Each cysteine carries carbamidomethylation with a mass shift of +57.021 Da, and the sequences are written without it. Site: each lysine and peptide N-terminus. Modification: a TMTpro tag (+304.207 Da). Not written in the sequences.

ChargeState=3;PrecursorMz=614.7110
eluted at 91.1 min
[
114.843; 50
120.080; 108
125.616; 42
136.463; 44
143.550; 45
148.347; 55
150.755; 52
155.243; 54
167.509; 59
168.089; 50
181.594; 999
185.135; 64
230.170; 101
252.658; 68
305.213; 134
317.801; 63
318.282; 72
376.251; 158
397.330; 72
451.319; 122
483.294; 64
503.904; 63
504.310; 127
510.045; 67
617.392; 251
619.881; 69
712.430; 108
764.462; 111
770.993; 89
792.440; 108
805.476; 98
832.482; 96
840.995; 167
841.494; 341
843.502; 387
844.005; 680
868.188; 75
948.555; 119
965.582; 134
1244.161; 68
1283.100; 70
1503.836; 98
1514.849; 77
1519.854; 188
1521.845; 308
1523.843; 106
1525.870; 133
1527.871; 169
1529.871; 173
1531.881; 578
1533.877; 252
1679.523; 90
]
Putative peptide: AQLFLPRNFK [99%]
Modifications: only the fixed ones | Molecular formula: C75[13C]14H142N18[15N]4O19 | Mass error: -3.3 ppm | Bond coverage: 7 of 9 | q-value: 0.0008 | Taxon: Mus musculus | Measured neutral mass: 1841.111 Da | Residues whose order the peaks leave open: P6-R7, N8-F9
Peak assignments: b(3) 617.392 | b(1) 376.251 | cleaved tag 305.213 | y(5) 965.582 | b(2) 504.310 | y(1) 451.319 | y(5)-NH3 948.555 | b(4) 764.462 | y(3) 712.430 | immonium F 120.080 | y(5)^2+ 483.294

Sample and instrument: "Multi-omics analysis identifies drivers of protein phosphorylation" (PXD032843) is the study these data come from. Sample: Mus musculus. The sample: strain: Collaborative Cross strains (mixed in multiplex); material: heart; treatment: fasted 6 hours; extract: Fe-NTA phosphopeptide enrichment; multiplexed samples: male and female mice of 58 Collaborative Cross strains plus pooled reference. The digestion used trypsin. Fragmentation was done with HCD.